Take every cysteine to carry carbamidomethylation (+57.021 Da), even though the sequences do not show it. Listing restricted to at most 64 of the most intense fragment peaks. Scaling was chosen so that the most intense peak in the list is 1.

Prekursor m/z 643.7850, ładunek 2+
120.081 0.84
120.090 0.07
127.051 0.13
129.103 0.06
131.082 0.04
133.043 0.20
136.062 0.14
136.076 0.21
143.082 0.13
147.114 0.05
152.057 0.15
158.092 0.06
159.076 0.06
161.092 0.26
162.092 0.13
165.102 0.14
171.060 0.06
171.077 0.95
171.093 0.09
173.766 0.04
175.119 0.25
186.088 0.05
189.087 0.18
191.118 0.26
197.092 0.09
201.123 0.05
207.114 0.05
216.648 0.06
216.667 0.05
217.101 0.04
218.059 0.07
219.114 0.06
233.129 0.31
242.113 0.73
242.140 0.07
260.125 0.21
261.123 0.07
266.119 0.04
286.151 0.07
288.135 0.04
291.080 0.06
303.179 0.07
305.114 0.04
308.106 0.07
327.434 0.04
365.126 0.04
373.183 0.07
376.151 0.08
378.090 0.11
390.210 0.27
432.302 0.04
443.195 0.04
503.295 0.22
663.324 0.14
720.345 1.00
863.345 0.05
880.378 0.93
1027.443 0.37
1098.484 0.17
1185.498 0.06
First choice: TSAFCGCLSQR
Conf.: secure, 99%
Explained intensity: 75% | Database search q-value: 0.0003 | Neutral mass: 1285.555 Da | Residues whose order the peaks leave open: T1-S2
Fragment assignments:
120.081 0.84 (F immonium)
120.090 0.07 (?)
127.051 0.13 (?)
129.103 0.06 (?)
131.082 0.04 (internal SA-CO)
133.043 0.20 (C(cam) immonium)
136.062 0.14 (?)
136.076 0.21 (?)
143.082 0.13 (?)
147.114 0.05 (?)
152.057 0.15 (?)
158.092 0.06 (y1-NH3)
159.076 0.06 (internal SA)
161.092 0.26 (a2)
162.092 0.13 (?)
165.102 0.14 (?)
171.060 0.06 (?)
171.077 0.95 (b2-H2O)
171.093 0.09 (?)
173.766 0.04 (?)
175.119 0.25 (y1)
186.088 0.05 (?)
189.087 0.18 (b2)
191.118 0.26 (internal AF-CO)
197.092 0.09 (?)
201.123 0.05 (internal LS)
207.114 0.05 (?)
216.648 0.06 (?)
216.667 0.05 (?)
217.101 0.04 (?)
218.059 0.07 (internal CG)
219.114 0.06 (internal AF)
233.129 0.31 (?)
242.113 0.73 (b3-H2O)
242.140 0.07 (?)
260.125 0.21 (b3)
261.123 0.07 (?)
266.119 0.04 (?)
286.151 0.07 (y2-NH3)
288.135 0.04 (?)
291.080 0.06 (?)
303.179 0.07 (y2)
305.114 0.04 (?)
308.106 0.07 (internal FC)
327.434 0.04 (?)
365.126 0.04 (internal FCG)
373.183 0.07 (y3-NH3)
376.151 0.08 (?)
378.090 0.11 (internal CGC)
390.210 0.27 (y3)
432.302 0.04 (?)
443.195 0.04 (?)
503.295 0.22 (y4)
663.324 0.14 (y5)
720.345 1.00 (y6)
863.345 0.05 (y7-NH3)
880.378 0.93 (y7)
1027.443 0.37 (y8)
1098.484 0.17 (y9)
1185.498 0.06 (?)

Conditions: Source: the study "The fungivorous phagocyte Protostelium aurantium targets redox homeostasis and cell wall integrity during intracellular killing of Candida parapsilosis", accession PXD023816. Organisms in this study: Lodderomyces parapsilosis and Planoprotostelium fungivorum. Sample details: material: amoeba trophozoite cytoplasmic granules; medium: 2 mM phosphate buffer with Candida parapsilosis as food; extract: 2% acetic acid extract of membrane pellet, 10 kDa concentrated. Protease: trypsin. Which instrument? Q Exactive HF.